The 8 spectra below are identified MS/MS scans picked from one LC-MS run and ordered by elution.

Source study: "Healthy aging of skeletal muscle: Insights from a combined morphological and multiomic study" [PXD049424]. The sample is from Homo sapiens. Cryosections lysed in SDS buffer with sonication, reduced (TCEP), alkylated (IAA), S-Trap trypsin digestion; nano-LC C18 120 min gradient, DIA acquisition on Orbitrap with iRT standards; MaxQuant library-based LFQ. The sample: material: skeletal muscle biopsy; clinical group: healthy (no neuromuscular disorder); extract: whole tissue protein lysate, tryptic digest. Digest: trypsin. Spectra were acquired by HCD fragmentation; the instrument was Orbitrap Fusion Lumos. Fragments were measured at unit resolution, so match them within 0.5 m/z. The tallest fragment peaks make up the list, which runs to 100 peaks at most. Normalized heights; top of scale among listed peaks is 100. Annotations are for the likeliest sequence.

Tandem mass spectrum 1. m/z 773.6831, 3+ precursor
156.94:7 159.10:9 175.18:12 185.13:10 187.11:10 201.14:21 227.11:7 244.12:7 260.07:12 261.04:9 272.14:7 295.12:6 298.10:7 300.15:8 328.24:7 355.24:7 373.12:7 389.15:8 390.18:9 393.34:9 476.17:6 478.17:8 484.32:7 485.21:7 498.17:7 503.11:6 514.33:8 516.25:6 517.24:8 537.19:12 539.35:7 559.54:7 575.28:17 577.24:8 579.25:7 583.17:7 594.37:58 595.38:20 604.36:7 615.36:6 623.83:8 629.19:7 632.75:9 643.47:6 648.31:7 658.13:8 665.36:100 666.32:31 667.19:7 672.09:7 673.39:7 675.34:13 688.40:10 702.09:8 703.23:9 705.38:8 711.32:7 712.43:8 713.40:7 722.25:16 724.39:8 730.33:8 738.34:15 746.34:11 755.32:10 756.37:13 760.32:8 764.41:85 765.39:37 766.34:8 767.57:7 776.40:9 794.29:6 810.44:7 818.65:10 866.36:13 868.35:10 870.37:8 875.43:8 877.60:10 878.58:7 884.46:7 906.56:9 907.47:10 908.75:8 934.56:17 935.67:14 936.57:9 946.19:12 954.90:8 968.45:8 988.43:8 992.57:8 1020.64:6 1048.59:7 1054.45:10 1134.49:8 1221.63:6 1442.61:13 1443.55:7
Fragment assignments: 175.18 is y1 | 390.18 is y3 | 537.19 is y4 | 594.37 is y5 | 665.36 is y6 | 764.41 is y7 | 877.60 is y8 | 934.56 is y9 | 1048.59 is y10 | 260.07 is b3 | 389.15 is b4 | 575.28 is b5 | 738.34 is b6 | 866.36 is b7 | 579.25 is b10^2 | 1442.61 is b13 | 722.25 is b13^2 | 244.12 is y2-H2O | 577.24 is y5-NH3 | 648.31 is y6-NH3 | 746.34 is y7-H2O | 159.10 is imm(W) | 595.38 is y5+i | 666.32 is y6+i | 765.39 is y7+i | 1443.55 is b13+i
Proposed sequence: AGMEWYQTCSNNGLVAGFQSR (confidence 0.90)

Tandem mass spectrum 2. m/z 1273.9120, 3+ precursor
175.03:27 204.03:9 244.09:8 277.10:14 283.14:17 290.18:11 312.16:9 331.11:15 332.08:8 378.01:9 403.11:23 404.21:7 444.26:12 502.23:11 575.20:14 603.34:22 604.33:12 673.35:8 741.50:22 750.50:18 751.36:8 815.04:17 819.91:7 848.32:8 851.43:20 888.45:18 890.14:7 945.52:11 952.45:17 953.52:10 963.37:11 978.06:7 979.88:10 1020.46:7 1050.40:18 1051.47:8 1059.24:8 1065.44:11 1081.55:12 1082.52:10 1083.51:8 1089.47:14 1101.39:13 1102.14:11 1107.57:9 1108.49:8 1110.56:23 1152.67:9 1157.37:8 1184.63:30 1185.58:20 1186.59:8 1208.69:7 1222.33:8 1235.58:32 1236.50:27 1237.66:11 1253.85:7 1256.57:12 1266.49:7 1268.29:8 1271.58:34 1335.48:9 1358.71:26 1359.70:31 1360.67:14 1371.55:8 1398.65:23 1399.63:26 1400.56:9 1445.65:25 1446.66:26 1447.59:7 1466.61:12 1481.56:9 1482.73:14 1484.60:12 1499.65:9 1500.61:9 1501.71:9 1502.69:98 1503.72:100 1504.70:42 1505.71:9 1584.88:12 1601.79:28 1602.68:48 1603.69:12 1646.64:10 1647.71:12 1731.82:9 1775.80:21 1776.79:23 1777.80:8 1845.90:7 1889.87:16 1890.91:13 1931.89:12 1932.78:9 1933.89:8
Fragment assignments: 175.03 is y1 | 290.18 is y2 | 403.11 is y3 | 502.23 is y4 | 603.34 is y5 | 851.43 is y7 | 952.45 is y8 | 1081.55 is y9 | 1184.63 is y10 | 1271.58 is y11 | 1358.71 is y12 | 1445.65 is y13 | 1502.69 is y14 | 1601.79 is y15 | 1931.89 is y18 | 848.32 is b7 | 963.37 is b8 | 1050.40 is b9 | 1107.57 is b10 | 1235.58 is b11 | 1398.65 is b12 | 1499.65 is b13 | 1646.64 is b14 | 1775.80 is b15 | 888.45 is b15^2 | 1602.68 is y29-H2O^2 | 1089.47 is b10-H2O | 1481.56 is b13-H2O | 1482.73 is b13-NH3 | 283.14 is a2 | 750.50 is y6 or b13^2 | 1268.29 is p-H2O^3 | 404.21 is y3+i | 953.52 is y8+i | 1051.47 is b9+i | 1082.52 is y9+i | 1185.58 is y10+i | 1236.50 is b11+i | 1446.66 is y13+i | 1500.61 is b13+i | 1503.72 is y14+i | 1647.71 is b14+i | 1776.79 is b15+i | 1932.78 is y18+i
Proposed sequence: FYSAELHDSGQYTFEISNEVGSSSCETTFTVLDR (confidence 0.90)

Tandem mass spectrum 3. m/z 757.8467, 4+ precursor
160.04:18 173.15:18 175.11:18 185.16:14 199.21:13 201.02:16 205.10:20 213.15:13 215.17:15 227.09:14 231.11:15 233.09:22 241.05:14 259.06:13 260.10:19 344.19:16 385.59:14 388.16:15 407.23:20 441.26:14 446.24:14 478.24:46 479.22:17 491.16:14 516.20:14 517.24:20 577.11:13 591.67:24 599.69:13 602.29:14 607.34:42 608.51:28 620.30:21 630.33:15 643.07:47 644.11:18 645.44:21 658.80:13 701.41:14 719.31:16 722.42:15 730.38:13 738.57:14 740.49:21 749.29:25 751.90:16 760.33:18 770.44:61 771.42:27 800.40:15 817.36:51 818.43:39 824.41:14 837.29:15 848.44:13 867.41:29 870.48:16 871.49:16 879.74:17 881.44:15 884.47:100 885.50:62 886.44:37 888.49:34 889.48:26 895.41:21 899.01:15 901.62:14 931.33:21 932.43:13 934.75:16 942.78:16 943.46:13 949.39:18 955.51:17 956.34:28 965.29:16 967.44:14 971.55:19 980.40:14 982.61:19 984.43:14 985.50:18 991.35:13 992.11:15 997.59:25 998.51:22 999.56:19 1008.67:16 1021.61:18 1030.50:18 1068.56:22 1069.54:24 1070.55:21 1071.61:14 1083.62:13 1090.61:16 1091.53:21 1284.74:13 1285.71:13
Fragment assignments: 407.23 is y3 | 478.24 is y4 | 607.34 is y5 | 770.44 is y6 | 884.47 is y7 | 997.59 is y8 | 899.01 is y16^2 | 233.09 is b2 | 491.16 is b4 | 620.30 is b5 | 719.31 is b6 | 848.44 is b7 | 949.39 is b8 | 867.41 is y7-NH3 | 344.19 is b3-H2O | 1030.50 is b9-H2O | 205.10 is a2 | 870.48 is y15^2 or b16-H2O^2 | 479.22 is y4+i | 771.42 is y6+i | 885.50 is y7+i
Proposed sequence: MTEEEVETVLAGHEDSNGCINYEAFLK (confidence 0.90)

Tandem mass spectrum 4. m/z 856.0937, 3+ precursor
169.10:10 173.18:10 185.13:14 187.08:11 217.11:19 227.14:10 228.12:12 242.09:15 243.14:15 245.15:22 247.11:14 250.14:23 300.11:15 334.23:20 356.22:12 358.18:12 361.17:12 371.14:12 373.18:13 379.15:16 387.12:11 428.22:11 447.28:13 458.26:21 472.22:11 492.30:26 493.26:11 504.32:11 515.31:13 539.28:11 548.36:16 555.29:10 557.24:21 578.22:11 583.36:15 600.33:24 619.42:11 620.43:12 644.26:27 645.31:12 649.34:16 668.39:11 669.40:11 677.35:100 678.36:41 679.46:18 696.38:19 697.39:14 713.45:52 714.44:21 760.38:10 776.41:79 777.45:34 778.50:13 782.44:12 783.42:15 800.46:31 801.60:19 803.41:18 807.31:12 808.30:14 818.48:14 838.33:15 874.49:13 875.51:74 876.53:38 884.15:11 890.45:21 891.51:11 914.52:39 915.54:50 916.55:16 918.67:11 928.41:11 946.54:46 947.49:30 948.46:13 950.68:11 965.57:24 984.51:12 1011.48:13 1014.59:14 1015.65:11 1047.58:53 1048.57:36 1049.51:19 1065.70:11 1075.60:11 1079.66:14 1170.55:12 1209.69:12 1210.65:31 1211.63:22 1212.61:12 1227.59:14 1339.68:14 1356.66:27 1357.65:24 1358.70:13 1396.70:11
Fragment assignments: 250.14 is y2 | 379.15 is y3 | 492.30 is y4 | 620.43 is y5 | 677.35 is y6 | 776.41 is y7 | 875.51 is y8 | 946.54 is y9 | 1047.58 is y10 | 1210.65 is y11 | 1339.68 is y12 | 1396.70 is y13 | 884.15 is y17^2 | 245.15 is b2 | 358.18 is b3 | 600.33 is b5 | 713.45 is b6 | 800.46 is b7 | 984.51 is b9 | 1170.55 is b11 | 1227.59 is b12 | 1356.66 is b13 | 760.38 is b14^2 | 361.17 is y3-H2O | 227.14 is b2-H2O | 583.36 is b5-NH3 | 696.38 is b6-NH3 | 782.44 is b7-H2O | 217.11 is a2 | 458.26 is a4 | 493.26 is y4+i | 678.36 is y6+i | 714.44 is b6+i | 777.45 is y7+i | 801.60 is b7+i | 876.53 is y8+i | 947.49 is y9+i | 1048.57 is y10+i | 1211.63 is y11+i | 1357.65 is b13+i
Proposed sequence: LMLQNISPSDAGEYTAVVGQLECK (confidence 0.90)

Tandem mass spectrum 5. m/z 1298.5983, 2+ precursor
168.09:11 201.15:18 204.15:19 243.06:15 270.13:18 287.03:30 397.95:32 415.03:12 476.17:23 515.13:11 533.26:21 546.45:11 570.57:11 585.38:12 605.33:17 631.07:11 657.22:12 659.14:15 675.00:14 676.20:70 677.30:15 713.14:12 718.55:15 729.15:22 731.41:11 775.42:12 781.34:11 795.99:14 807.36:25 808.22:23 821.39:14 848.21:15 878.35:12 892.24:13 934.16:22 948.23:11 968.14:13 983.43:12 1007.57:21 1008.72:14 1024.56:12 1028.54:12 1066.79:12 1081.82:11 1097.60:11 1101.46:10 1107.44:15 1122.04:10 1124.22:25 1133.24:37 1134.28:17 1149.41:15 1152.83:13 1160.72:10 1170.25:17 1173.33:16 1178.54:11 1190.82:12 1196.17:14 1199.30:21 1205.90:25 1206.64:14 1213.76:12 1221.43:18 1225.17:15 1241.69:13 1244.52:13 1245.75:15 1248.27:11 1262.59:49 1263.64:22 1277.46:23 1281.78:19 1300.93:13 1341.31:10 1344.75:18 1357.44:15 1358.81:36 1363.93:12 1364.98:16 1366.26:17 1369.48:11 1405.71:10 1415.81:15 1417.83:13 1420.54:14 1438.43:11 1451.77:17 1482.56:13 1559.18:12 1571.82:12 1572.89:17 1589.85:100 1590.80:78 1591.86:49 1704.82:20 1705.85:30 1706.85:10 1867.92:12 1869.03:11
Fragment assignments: 476.17 is y4 | 605.33 is y5 | 718.55 is y6 | 821.39 is y7 | 1262.59 is y12 | 1589.85 is y15 | 1704.82 is y16 | 1867.92 is y17 | 1133.24 is y21^2 | 201.15 is b2 | 729.15 is b7 | 892.24 is b8 | 1007.57 is b9 | 1008.72 is b9+i | 1263.64 is y12+i | 1590.80 is y15+i | 1869.03 is y17+i
Proposed sequence: AEMPDGQYDPETGTGLLCIEELSK (confidence 0.90)

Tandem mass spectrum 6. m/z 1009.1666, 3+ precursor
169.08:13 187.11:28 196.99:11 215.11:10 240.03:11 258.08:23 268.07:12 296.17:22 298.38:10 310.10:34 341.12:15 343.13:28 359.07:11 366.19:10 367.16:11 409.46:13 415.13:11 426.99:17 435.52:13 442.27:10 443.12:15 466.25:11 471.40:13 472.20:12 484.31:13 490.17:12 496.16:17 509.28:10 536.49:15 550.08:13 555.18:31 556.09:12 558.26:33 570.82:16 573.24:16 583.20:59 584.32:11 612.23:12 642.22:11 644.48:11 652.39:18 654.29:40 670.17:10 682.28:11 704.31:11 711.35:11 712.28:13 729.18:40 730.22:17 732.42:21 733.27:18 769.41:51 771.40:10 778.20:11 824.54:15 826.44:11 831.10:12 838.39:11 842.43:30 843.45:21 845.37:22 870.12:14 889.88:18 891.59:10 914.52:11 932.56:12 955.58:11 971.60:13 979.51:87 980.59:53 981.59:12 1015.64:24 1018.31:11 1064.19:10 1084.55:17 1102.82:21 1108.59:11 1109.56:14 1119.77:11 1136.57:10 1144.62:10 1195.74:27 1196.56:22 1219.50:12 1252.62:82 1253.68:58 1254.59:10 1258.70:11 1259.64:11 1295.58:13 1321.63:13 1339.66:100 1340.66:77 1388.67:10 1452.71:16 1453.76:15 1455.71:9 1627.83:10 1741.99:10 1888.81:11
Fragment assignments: 310.10 is y2 | 496.16 is y3 | 583.20 is y4 | 682.28 is y5 | 769.41 is y6 | 979.51 is y8 | 1108.59 is y9 | 1195.74 is y10 | 1252.62 is y11 | 1339.66 is y12 | 1452.71 is y13 | 1888.81 is y17 | 1455.71 is y27^2 | 215.11 is b2 | 343.13 is b3 | 573.24 is b5 | 729.18 is b7 | 842.43 is b8 | 1321.63 is y12-H2O | 654.29 is b6-H2O | 711.35 is b7-H2O | 712.28 is b7-NH3 | 187.11 is a2 | 555.18 is b5-H2O or y9^2 | 584.32 is y4+i | 730.22 is b7+i | 843.45 is b8+i | 980.59 is y8+i | 1196.56 is y10+i | 1253.68 is y11+i | 1340.66 is y12+i | 1453.76 is y13+i
Proposed sequence: DVQETVGLPVVFDCAISGSEPISVSWYK (confidence 0.90)

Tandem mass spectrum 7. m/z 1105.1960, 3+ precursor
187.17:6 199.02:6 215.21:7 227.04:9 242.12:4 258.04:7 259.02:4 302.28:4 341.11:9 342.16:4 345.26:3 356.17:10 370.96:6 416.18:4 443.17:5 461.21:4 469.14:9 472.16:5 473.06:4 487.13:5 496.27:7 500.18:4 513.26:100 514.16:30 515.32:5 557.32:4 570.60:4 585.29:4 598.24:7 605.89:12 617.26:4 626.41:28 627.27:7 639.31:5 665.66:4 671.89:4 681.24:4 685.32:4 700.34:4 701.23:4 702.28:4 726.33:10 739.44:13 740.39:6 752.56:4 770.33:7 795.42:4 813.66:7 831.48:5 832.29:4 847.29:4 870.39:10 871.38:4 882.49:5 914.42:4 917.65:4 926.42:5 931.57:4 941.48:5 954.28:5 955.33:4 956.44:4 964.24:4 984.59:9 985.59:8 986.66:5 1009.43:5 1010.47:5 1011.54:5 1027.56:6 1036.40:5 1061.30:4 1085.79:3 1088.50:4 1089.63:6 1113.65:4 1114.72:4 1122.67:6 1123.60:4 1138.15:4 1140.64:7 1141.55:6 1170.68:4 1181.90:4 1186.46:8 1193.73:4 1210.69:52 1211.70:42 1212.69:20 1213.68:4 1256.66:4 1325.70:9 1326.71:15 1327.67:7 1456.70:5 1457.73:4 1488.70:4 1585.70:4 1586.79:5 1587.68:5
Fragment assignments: 345.26 is y3 | 416.18 is y4 | 513.26 is y5 | 626.41 is y6 | 739.44 is y7 | 870.39 is y8 | 984.59 is y9 | 1113.65 is y10 | 1210.69 is y11 | 605.89 is y11^2 | 1325.70 is y12 | 1456.70 is y13 | 1585.70 is y14 | 215.21 is b2 | 302.28 is b3 | 770.33 is b7 | 1027.56 is b9 | 1140.64 is b10 | 639.31 is b6-H2O | 1122.67 is b10-H2O | 187.17 is a2 | 514.16 is y5+i | 627.27 is y6+i | 740.39 is y7+i | 871.38 is y8+i | 1141.55 is b10+i | 1211.70 is y11+i | 1457.73 is y13+i | 1586.79 is y14+i
Proposed sequence: TLSPEELEQLDCELQEMDPENMLLPAGLR (confidence 0.90)

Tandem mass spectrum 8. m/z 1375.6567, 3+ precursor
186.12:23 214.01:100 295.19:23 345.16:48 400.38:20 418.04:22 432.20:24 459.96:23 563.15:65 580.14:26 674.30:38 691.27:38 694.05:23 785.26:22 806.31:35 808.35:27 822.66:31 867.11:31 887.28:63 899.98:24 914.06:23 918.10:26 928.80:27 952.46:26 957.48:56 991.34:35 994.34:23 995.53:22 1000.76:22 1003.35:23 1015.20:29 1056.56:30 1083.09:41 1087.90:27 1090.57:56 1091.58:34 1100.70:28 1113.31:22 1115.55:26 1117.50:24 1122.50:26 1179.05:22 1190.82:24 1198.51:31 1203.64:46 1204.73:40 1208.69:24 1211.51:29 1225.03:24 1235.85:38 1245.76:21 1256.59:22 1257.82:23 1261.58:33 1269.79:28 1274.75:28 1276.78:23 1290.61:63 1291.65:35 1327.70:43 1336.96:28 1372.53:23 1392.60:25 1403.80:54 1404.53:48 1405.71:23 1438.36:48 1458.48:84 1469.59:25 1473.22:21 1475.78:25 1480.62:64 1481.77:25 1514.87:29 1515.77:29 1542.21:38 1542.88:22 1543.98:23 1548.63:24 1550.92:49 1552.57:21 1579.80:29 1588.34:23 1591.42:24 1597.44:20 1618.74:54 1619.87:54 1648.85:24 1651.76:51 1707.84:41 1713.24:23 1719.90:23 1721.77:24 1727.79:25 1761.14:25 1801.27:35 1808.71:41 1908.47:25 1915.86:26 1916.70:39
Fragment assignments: 345.16 is y3 | 432.20 is y4 | 957.48 is y8 | 1056.56 is y9 | 1203.64 is y10 | 1290.61 is y11 | 1403.80 is y12 | 1618.74 is y15 | 1719.90 is y16 | 1235.85 is y23^2 | 1336.96 is y25^2 | 1458.48 is y27^2 | 1514.87 is y28^2 | 1707.84 is y32^2 | 1808.71 is y34^2 | 1915.86 is y36^2 | 295.19 is b2 | 580.14 is b5-NH3 | 808.35 is b7-NH3 | 1204.73 is y10+i | 1291.65 is y11+i | 1619.87 is y15+i
Proposed sequence: FM[Oxidation]SQSDISNAIDQMAHIGQTTLTGSALSFVSQYFSPTK (confidence 0.90)
Formula: C180H278N46O61S2
Theoretical neutral mass: 4123.9507 Da
Explained intensity: 27%
Backbone bonds with an ion: 16 of 37